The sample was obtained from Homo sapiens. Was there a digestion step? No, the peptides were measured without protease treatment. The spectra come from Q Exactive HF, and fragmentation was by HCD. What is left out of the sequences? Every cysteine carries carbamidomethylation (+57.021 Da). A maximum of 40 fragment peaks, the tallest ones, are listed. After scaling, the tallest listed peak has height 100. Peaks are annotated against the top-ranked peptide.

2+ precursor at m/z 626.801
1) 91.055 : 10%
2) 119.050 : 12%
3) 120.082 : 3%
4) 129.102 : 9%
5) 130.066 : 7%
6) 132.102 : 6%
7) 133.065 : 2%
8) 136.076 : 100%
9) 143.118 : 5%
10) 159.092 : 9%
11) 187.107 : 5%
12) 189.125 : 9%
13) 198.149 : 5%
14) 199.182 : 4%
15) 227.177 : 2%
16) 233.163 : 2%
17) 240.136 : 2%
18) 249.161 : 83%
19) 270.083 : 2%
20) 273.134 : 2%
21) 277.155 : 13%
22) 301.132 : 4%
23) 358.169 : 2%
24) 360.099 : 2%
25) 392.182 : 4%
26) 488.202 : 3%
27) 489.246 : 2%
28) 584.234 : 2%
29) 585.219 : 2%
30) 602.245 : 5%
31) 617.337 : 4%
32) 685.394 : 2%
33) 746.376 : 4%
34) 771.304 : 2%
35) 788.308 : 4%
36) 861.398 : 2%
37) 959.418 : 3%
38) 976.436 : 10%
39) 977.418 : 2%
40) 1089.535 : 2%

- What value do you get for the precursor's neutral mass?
  1251.587 Da, calculated as (m/z − 1.00728) × 2.

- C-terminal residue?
  That is leucine or isoleucine (L/I).

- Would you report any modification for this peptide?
  No, there is none to report.

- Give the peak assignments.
  y1 132.102
y2 189.125
y4 489.246
y5 617.337
y6 746.376
y7 861.398
y8 976.436
y9 1089.535
b2 277.155
b3 392.182
y8-17 959.418
a2 249.161
int NW-28 273.134
int NW 301.132
int DDEK 488.202
immonium Y 136.076
immonium W 159.092

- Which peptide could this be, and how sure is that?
  YLDDEKNWGL, almost certain

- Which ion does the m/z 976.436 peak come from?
  The peak at m/z 976.436 is the ion y8, which here means the last 8 residues (DDEKNWGL), charge 1+.

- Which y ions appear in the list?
  y1, y2, y4, y5, y6, y7, y8 and y9.

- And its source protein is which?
  Alpha-1-acid glycoprotein 2 (ORM2, P19652), residues 133 to 142.